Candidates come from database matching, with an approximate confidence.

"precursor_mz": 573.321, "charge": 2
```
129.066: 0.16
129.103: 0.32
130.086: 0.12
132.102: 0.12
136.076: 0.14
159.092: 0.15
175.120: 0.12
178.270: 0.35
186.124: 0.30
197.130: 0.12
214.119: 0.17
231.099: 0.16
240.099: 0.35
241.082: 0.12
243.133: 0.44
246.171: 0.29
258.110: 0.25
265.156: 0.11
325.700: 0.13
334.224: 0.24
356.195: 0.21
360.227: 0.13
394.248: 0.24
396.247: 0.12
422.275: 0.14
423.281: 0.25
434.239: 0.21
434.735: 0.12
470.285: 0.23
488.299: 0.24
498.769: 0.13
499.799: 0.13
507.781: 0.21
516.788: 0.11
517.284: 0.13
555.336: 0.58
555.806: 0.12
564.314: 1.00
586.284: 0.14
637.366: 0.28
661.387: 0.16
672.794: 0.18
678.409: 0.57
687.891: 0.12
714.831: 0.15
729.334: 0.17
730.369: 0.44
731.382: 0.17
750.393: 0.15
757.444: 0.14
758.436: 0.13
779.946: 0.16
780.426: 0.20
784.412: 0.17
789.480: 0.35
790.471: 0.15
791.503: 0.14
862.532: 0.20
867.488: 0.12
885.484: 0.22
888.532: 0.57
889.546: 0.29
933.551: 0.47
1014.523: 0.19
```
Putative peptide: EQVKRIMEL, very likely, 95%
Theoretical neutral mass: 1144.6274 Da | Share of listed intensity explained: 31% | Bonds covered: 4 of 8 | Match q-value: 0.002 | Source protein: Mitogen-activated protein kinase kinase kinase 4 (MAP3K4, Q9Y6R4) | Measured neutral mass: 1144.627 Da | Residues whose order the peaks leave open: E1-Q2, K4-M7
Assignments:
* 132.102 = y1
* 240.099 = b2-H2O
* 241.082 = b2-NH3
* 243.133 = y2-H2O
* 258.110 = b2
* 434.239 = b7-H2O++
* 434.735 = b7-NH3++
* 498.769 = b8-H2O++
* 499.799 = y8-H2O++
* 507.781 = b8++
* 564.314 = precursor-H2O++
* 789.480 = y6
* 867.488 = b7-H2O
* 885.484 = b7
* 888.532 = y7
* 1014.523 = b8

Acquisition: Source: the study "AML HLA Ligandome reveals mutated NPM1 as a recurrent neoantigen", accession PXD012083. The origin of the sample is Homo sapiens. Recorded for this sample: clinical group: acute myeloid leukemia; extract: HLA-bound peptides (immunoprecipitation). The peptides were analyzed without enzymatic digestion. Fragmentation method: HCD.